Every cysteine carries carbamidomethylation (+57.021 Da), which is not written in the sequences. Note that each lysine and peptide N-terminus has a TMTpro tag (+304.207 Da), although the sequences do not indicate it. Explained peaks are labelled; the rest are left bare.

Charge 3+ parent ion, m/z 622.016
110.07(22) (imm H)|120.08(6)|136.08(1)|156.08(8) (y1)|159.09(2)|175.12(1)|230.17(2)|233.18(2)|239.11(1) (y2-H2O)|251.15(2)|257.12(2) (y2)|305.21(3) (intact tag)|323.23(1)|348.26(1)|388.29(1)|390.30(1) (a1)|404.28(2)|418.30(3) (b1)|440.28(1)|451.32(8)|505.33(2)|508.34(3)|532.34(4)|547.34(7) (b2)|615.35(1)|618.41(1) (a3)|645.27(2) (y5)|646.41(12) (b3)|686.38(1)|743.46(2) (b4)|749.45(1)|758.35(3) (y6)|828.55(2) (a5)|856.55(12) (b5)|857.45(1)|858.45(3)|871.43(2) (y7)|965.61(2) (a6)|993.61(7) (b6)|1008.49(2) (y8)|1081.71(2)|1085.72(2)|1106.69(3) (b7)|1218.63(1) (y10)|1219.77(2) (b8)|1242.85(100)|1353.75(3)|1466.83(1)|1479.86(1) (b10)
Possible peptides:
- IEVPLHLLMEQTH - 0.99
Elemental formula: C78[13C]7H139N19[15N]2O23S
Intensity explained: 40%
Cleavages seen: 11 of 12
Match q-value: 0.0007
From protein: Heat shock protein 105 kDa (Hsph1, Q66HA8)
Termini: one end was not made by the enzyme
Order taken from the database: M9-E10

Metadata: Source species: Rattus norvegicus. The sample: material: hippocampus; time: aged (70 weeks old at start); tmt mix: ethanol gavage and water gavage rats; fraction: 8. The digestion used trypsin. The instrument was Q Exactive HF.